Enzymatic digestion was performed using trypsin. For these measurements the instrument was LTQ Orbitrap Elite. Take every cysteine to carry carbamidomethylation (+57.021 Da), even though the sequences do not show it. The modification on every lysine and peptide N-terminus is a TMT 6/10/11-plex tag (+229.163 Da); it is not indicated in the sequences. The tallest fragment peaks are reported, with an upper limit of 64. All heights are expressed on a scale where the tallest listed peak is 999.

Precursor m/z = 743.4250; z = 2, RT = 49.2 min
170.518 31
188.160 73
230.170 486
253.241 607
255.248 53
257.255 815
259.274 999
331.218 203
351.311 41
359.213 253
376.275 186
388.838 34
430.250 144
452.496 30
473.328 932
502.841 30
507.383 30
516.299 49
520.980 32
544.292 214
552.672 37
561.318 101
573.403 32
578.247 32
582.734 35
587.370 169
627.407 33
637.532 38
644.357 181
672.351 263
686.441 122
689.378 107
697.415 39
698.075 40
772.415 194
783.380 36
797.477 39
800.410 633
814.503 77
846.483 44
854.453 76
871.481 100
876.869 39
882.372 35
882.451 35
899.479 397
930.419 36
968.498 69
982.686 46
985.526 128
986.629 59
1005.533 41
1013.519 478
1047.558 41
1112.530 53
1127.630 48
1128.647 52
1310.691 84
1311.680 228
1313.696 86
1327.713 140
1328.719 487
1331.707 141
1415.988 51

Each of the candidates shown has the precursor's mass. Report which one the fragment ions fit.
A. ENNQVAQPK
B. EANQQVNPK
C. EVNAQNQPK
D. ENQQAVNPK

The answer is EANQQVNPK, option B. Matching the b and y ions to the spectrum gives 5 for A, 13 for B, 5 for C and 9 for D.

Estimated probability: 0.99
Ions assigned: cleaved tag 230.17, a1 331.22, b1 359.21, y1 376.28, b2 430.25, y2 473.33, a3 516.30, b3 544.29, y3 587.37, a4 644.36, b4 672.35, y4 686.44, a5 772.42, b5-NH3 783.38, y5-NH3 797.48, b5 800.41, y5 814.50, a6 871.48, b6-NH3 882.45, b6 899.48, a7 985.53, b7 1013.52, y8 1127.63